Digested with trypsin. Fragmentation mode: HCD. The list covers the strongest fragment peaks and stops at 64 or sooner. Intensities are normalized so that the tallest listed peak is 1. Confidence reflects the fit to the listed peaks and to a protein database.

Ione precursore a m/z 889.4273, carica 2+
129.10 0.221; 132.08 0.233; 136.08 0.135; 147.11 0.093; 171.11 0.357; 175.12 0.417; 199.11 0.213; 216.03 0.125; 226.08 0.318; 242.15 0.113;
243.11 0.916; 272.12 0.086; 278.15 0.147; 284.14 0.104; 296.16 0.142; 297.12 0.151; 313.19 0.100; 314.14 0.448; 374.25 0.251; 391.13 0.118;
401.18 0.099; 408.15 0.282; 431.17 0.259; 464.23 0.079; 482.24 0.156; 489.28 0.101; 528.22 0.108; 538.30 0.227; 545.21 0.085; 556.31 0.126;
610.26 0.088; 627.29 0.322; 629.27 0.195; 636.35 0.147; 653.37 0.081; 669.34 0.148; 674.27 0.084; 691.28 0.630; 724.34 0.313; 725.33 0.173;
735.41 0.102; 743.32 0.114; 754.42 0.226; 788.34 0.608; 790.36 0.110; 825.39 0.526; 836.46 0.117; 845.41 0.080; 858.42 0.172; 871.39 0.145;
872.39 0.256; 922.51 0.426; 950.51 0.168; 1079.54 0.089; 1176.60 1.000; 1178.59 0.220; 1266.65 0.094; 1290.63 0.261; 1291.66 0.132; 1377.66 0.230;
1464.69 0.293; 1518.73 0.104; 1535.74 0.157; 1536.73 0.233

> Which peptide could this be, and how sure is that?
NQASSNPENTVFDAKR - 99%

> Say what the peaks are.
1176.60 y(10), 243.11 b(2), 314.14 b(3), 175.12 y(1), 226.08 b(2)-NH3, 724.34 y(13)-NH3(2+), 1464.69 y(13), 1290.63 y(11), 374.25 y(3), 1536.73 y(14) isotope, 1377.66 y(12), 950.51 y(8), 1535.74 y(14), 297.12 b(3)-NH3, 636.35 y(5), 836.46 y(7), 1518.73 y(14)-NH3, 735.41 y(6), 489.28 y(4), 401.18 b(4), 1079.54 y(9)

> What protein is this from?
Heat shock protein 70 (PANT1444_LOCUS8550, A0A7S0EHN2, Phaeocystis antarctica), residues 130 to 145.

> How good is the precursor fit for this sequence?
By calculation the m/z is 889.4268, which means an error of +0.5 ppm.

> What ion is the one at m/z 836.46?
m/z 836.46 is due to y(7), that is, the last 7 residues (TVFDAKR), charge 1+.